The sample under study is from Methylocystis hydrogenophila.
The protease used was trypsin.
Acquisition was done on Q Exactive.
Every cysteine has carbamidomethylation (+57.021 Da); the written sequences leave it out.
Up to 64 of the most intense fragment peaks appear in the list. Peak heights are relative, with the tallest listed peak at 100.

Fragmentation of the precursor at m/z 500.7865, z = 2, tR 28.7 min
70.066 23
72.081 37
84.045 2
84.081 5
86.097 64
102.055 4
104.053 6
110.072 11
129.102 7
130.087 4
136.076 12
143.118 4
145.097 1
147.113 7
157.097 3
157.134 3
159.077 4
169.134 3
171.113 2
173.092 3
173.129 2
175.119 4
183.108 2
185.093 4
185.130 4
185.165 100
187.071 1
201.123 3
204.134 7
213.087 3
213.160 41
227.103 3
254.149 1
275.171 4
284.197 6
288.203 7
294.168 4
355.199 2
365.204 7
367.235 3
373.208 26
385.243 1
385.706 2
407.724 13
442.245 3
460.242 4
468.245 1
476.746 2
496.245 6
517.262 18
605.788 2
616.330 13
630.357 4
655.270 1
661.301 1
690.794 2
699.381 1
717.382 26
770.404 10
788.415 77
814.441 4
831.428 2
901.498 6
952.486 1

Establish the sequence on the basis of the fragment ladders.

Precursor m/z 500.7865, charge 2+, neutral mass 999.558 Da.

Take water plus a proton (19.018) as the start and read the y series from the C-terminus:
y1 147.113: +128.095 = K
y3 373.208: +226.095 = possibly E + P (order not shown)
y4 460.242: +87.034 = S
y5 517.262: +57.020 = G
y6 616.330: +99.068 = V
y7 717.382: +101.052 = T
y8 788.415: +71.033 = A
y9 901.498: +113.083 = L/I
From the end of the y ladder to the whole peptide (MH+): 99.07 = V

b series, read from the N-terminus, starting from a proton (1.007):
b2 213.160: +212.153 = possibly L/I + V (order not shown)
b3 284.197: +71.037 = A
b4 385.243: +101.046 = T

These singly charged ions give only part of the sequence: VLATVGS(226.095 Da)K. L is written for L/I.

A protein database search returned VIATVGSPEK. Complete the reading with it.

PE accounts for the 226.095 gap (calc. 226.095).
Peptide mass: 999.560 Da (calculated).

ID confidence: confident
Peak assignments: {"147.113": "y(1)", "373.208": "y(3)", "460.242": "y(4)", "517.262": "y(5)", "616.330": "y(6)", "717.382": "y(7)", "788.415": "y(8)", "901.498": "y(9)", "213.160": "b(2)", "284.197": "b(3)", "385.243": "b(4)", "129.102": "y(1)-18", "130.087": "y(1)-17", "355.199": "y(3)-18", "770.404": "y(8)-18", "385.706": "y(8)-18^2", "442.245": "y(9)-18^2", "367.235": "b(4)-18", "185.165": "a(2)", "145.097": "int AT-28", "157.097": "int VG", "157.134": "int IA-28", "173.092": "int AT", "173.129": "int TV-28", "185.093": "int SP", "185.130": "int IA", "201.123": "int TV", "227.103": "int PE", "70.066": "imm(P)", "72.081": "imm(V)", "84.045": "imm(E-18)", "84.081": "imm(K-17)", "86.097": "imm(L/I)", "102.055": "imm(E)"}